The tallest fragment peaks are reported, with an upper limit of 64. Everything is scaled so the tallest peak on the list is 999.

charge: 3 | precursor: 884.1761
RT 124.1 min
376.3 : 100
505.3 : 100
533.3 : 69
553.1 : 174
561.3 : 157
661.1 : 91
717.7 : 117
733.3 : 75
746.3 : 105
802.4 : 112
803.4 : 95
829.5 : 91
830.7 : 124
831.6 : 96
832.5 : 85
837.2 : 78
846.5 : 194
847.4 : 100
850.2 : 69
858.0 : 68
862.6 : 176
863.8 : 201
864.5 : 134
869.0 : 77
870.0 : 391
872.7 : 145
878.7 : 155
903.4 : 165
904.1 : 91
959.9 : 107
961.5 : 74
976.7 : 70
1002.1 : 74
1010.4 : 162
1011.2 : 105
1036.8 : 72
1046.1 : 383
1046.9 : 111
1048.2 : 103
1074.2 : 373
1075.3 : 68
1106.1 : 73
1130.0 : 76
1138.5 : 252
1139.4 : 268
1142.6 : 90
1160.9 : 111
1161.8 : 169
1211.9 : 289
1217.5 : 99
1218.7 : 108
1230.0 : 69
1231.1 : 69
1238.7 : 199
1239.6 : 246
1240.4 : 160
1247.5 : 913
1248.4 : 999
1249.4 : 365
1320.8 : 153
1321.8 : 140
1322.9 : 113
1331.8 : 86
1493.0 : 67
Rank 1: [TMT6plex]-TTEATLNSLGISEELK[TMT6plex]EK[TMT6plex] - 99%
PTMs: a TMT 6/10/11-plex tag on the N-terminus, a TMT 6/10/11-plex tag on K16 and a TMT 6/10/11-plex tag on K18; Elemental formula: C107[13C]12H203N24[15N]3O39; Theoretical neutral mass: 2649.5045 Da; Precursor mass error: +0.7 ppm; Explained intensity: 30%; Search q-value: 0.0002; Protein's organism: Homo sapiens; Precursor neutral mass: 2649.506 Da
Annotation: 1138.5 [b17^2], 846.5 [b6], 862.6 [y3], 553.1 [y5^2], 903.4 [y12^2], 1010.4 [y14^2], 561.3 [b3], 1320.8 [y7], 1321.8 [y7+i], 717.7 [y8^2], 802.4 [y10^2], 1160.9 [y17^2], 959.9 [y13^2], 746.3 [y9^2], 376.3 [y1], 505.3 [y2], 847.4 [b6+i], 1217.5 [b10], 661.1 [y7^2], 829.5 [b14-H2O^2 or b6-NH3], 1142.6 [b9-H2O], 837.2 [y11-H2O^2], 733.3 [b5], 1036.8 [y15-H2O^2], 533.3 [a3]

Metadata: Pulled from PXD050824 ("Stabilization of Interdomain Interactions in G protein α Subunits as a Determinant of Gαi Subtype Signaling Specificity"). The sample comes from Homo sapiens. For digestion, trypsin was used. Instrument: Orbitrap Fusion; fragmentation: CID. MS2 resolution: low (0.5 m/z tolerance).